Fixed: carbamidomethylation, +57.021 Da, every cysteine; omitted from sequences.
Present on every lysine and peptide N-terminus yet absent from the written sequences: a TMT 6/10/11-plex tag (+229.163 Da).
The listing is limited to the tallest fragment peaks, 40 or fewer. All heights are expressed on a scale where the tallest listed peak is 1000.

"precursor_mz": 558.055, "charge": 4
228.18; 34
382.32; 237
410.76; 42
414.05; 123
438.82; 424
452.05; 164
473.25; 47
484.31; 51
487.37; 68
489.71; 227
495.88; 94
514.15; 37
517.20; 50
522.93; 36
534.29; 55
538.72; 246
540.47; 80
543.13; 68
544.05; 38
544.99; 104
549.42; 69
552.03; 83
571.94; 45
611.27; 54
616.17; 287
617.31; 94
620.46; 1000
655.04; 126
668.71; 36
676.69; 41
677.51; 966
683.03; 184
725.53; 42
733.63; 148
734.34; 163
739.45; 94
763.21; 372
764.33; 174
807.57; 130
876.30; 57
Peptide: SISVFINPDDVTRPHFR [fairly confident]
Modified residues: only the fixed ones
Elemental formula: C98[13C]4H158N27[15N]O28
Intensity explained: 72%
Observed mass: 2228.191 Da
Residues whose order the peaks leave open: S1-S3, P8-D9, D10-R17
Peaks accounted for:
228.18; 34 <unknown>
382.32; 237 <unknown>
410.76; 42 <unknown>
414.05; 123 <y10³⁺>
438.82; 424 <b6²⁺>
452.05; 164 <y11³⁺>
473.25; 47 <unknown>
484.31; 51 <unknown>
487.37; 68 <unknown>
489.71; 227 <y12³⁺>
495.88; 94 <b7²⁺>
514.15; 37 <y8²⁺>
517.20; 50 <b3>
522.93; 36 <unknown>
534.29; 55 <unknown>
538.72; 246 <y13³⁺>
540.47; 80 <unknown>
543.13; 68 <unknown>
544.05; 38 <unknown>
544.99; 104 <unknown>
549.42; 69 <unknown>
552.03; 83 <unknown>
571.94; 45 <unknown>
611.27; 54 <y10-H2O²⁺>
616.17; 287 <b4>
617.31; 94 <b4 iso1>
620.46; 1000 <y10²⁺>
655.04; 126 <unknown>
668.71; 36 <unknown>
676.69; 41 <unknown>
677.51; 966 <y11²⁺>
683.03; 184 <unknown>
725.53; 42 <unknown>
733.63; 148 <unknown>
734.34; 163 <y12²⁺>
739.45; 94 <unknown>
763.21; 372 <b5>
764.33; 174 <b5 iso1>
807.57; 130 <y13²⁺>
876.30; 57 <unknown>

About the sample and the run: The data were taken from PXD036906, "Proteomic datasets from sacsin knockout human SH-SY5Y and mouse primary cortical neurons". Organism(s): Mus musculus. Digestion protease: trypsin. Fragmentation type: CID. Fragment m/z values are accurate only to about 0.5.